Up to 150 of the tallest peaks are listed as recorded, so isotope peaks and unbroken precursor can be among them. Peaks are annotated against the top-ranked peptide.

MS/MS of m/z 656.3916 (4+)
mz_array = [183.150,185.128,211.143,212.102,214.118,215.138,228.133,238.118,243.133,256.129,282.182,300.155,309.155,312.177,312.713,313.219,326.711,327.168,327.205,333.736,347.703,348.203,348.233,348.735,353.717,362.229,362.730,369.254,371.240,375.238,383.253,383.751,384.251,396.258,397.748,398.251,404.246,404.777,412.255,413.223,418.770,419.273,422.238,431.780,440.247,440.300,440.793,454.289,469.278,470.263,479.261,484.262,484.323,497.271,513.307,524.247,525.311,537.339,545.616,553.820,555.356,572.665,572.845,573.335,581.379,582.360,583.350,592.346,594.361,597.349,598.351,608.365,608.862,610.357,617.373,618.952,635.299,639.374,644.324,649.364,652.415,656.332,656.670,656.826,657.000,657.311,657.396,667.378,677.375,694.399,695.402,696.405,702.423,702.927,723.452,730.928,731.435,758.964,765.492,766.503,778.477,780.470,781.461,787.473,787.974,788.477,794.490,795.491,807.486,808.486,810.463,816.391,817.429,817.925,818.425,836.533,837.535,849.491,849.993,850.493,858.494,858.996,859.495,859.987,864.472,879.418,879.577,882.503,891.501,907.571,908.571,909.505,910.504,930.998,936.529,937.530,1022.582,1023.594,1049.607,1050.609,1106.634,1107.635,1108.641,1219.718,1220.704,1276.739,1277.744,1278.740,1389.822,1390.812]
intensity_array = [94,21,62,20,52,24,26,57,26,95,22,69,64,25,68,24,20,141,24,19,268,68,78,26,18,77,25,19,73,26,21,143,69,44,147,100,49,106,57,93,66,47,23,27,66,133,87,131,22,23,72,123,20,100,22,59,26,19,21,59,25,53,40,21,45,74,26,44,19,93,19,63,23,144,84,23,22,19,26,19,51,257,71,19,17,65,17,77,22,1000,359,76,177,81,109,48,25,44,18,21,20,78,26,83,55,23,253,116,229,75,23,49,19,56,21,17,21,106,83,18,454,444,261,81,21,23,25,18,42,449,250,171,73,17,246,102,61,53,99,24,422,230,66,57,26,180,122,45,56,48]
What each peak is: int(PI-28) at 183.150 | int(IA) at 185.128 | int(PI) at 211.143 | int(AAA) at 214.118 | int(LE-28) at 215.138 | int(GIG) at 228.133 | int(PGT-18) at 238.118 | int(LE) at 243.133 | int(PGT) at 256.129 | int(PIA) at 282.182 | int(GLE) at 300.155 | y_2 at 312.177 | b_7^2 at 326.711 | int(PGTA) at 327.168 | int(IAAA) at 327.205 | y_6^2 at 347.703 | y_6^2 M+1 at 348.203 | b_8-17^2 at 353.717 | b_8^2 at 362.229 | b_8^2 M+1 at 362.730 | b_4 at 371.240 | int(GKPI) at 396.258 | b_9^2 at 397.748 | b_9^2 M+1 at 398.251 | y_7^2 at 404.246 | y_3 at 413.223 | int(PGTAL) at 440.247 | b_10^2 at 454.289 | y_4 at 484.262 | int(PGTALG) at 497.271 | y_9^2 at 525.311 | int(PIAAAL) at 537.339 | y_10^2 at 553.820 | y_17^3 at 572.665 | b_13-18^2 at 572.845 | b_13-17^2 at 573.335 | b_6 at 581.379 | y_5 at 597.349 | y_5 M+1 at 598.351 | b_14-18^2 at 608.365 | b_14-18^2 M+1 at 608.862 | y_11^2 at 610.357 | b_14^2 at 617.373 | b_7 at 652.415 | y_6-17 at 677.375 | y_6 at 694.399 | y_6 M+1 at 695.402 | y_6 M+2 at 696.405 | b_16^2 at 702.423 | b_16^2 M+1 at 702.927 | b_8 at 723.452 | y_14^2 at 730.928 | y_14^2 M+1 at 731.435 | b_17^2 at 758.964 | b_18-18^2 at 778.477 | y_15^2 at 781.461 | b_18^2 at 787.473 | b_18^2 M+1 at 787.974 | b_18^2 M+2 at 788.477 | b_9 at 794.490 | b_9 M+1 at 795.491 | y_7 at 807.486 | y_7 M+1 at 808.486 | y_17-18^2 at 849.491 | y_17-18^2 M+1 at 849.993 | y_17-18^2 M+2 at 850.493 | y_17^2 at 858.494 | y_17^2 M+1 at 858.996 | y_17^2 M+2 at 859.495 | a_10 at 879.577 | b_10 at 907.571 | b_10 M+1 at 908.571 | y_8 at 936.529 | y_8 M+1 at 937.530 | y_9 at 1049.607 | y_9 M+1 at 1050.609 | y_10 at 1106.634 | y_10 M+1 at 1107.635 | y_10 M+2 at 1108.641 | y_11 at 1219.718 | y_12 at 1276.739 | y_12 M+1 at 1277.744 | y_12 M+2 at 1278.740 | y_13 at 1389.822
Sequences that fit:
1) KGGKPIAAALPGTALGIGLELPLATHR | 0.70
2) KGGKPIAAALPGTALGIGLEIPLATHR | 0.30
I/L variants: identical fragment masses.

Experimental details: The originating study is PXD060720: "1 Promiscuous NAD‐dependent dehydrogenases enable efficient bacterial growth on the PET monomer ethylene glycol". The sample analysed here came from Paracoccus denitrificans SD1. Recorded for this sample: material: cells. The proteins had been digested by trypsin. Precursors were fragmented using HCD; instrument: Orbitrap Exploris 480.